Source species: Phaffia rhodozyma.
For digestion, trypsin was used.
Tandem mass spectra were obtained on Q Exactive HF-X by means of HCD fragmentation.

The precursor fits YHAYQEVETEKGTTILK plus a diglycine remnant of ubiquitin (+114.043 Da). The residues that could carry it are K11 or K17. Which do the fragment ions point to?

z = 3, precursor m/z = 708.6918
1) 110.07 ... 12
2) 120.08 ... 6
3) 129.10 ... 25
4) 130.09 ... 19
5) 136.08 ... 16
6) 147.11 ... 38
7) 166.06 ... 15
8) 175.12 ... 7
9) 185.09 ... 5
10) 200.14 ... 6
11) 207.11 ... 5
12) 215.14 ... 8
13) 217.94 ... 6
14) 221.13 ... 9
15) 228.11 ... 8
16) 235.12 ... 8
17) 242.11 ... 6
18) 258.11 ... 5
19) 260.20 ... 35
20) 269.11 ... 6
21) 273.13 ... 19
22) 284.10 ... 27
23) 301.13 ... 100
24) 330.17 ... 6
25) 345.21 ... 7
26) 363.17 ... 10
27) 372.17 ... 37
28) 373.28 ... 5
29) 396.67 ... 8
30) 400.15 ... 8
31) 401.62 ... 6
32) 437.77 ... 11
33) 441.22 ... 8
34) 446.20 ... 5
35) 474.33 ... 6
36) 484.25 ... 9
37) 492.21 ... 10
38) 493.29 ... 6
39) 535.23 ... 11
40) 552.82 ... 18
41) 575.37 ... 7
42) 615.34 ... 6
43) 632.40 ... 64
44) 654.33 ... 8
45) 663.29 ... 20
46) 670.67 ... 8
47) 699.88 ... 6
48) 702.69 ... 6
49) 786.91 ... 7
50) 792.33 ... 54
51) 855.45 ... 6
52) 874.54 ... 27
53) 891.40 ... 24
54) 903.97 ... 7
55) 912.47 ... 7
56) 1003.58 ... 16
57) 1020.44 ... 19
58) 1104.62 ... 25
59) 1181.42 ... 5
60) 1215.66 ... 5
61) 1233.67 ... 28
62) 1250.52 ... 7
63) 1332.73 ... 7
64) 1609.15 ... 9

Take y1+ at 147.11, y2+ at 260.20 and y6+ at 632.40: this evidence fits K11 and not K17. With the modification at K11, the peptide reads YHAYQEVETEK(gg)GTTILK.

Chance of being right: 99%
Fragment annotation:
| m/z | ion |
|---|---|
| 110.07 | immonium H |
| 129.10 | y1-H2O+ |
| 130.09 | y1-NH3+ |
| 136.08 | immonium Y |
| 147.11 | y1+ |
| 215.14 | TI internal |
| 258.11 | QE internal |
| 260.20 | y2+ |
| 273.13 | a2+ |
| 301.13 | b2+ |
| 330.17 | VET internal |
| 363.17 | AYQ internal |
| 372.17 | b3+ |
| 373.28 | y3+ |
| 396.67 | b6++ |
| 437.77 | y7++ |
| 446.20 | b7++ |
| 474.33 | y4+ |
| 492.21 | AYQE internal |
| 493.29 | y8-H2O++ |
| 535.23 | b4+ |
| 552.82 | y9++ |
| 575.37 | y5+ |
| 632.40 | y6+ |
| 654.33 | y16+++ |
| 663.29 | b5+ |
| 702.69 | precursor-H2O+++ |
| 786.91 | y13-NH3++ |
| 792.33 | b6+ |
| 874.54 | y7+ |
| 891.40 | b7+ |
| 912.47 | y15++ |
| 1003.58 | y8+ |
| 1020.44 | b8+ |
| 1104.62 | y9+ |
| 1215.66 | y10-H2O+ |
| 1233.67 | y10+ |
| 1250.52 | b10+ |
| 1332.73 | y11+ |